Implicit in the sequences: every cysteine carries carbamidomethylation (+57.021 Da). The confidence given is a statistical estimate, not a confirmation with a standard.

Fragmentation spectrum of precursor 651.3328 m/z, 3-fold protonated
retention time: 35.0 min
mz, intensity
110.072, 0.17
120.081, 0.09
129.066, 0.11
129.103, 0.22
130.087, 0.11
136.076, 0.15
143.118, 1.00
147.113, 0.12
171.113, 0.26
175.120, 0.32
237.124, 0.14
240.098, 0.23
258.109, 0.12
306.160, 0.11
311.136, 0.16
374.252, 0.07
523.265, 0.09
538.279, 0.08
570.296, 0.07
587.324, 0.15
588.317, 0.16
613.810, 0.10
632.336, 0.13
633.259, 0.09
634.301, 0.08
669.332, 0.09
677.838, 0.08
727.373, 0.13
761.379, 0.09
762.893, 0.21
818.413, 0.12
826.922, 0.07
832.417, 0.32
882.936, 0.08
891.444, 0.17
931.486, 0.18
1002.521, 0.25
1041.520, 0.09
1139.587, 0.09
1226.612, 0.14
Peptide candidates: {"GIEQAVQSHAVAEEEARK": "secure"}
Mods: none; Intensity explained: 72%; Bonds covered: 14 of 17; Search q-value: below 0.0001; Species: Homo sapiens; Observed mass: 1950.977 Da; Order not fixed by the main ion series: G1-I2, A16-R17
Peak labels: immonium H = 110.072 | y1-H2O = 129.103 | y1-NH3 = 130.087 | a2 = 143.118 | y1 = 147.113 | b2 = 171.113 | internal EQ-H2O = 240.098 | internal EQ = 258.109 | y3 = 374.252 | y10 2+ = 570.296 | y11 2+ = 613.810 | y5 = 632.336 | y12-NH3 2+ = 669.332 | y12 2+ = 677.838 | y13 2+ = 727.373 | y6 = 761.379 | y14 2+ = 762.893 | y15-NH3 2+ = 818.413 | y15 2+ = 826.922 | y7 = 832.417 | y16-NH3 2+ = 882.936 | y16 2+ = 891.444 | y8 = 931.486 | y9 = 1002.521 | y10 = 1139.587 | y11 = 1226.612

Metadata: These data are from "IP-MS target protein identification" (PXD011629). Sample details: material: SDS-PAGE gel band of immunoprecipitate; treatment: immunoprecipitation with monoclonal antibody; extract: antibody pull-down, in-gel digest. The protein sample was treated with trypsin for digestion. Fragmentation method: HCD.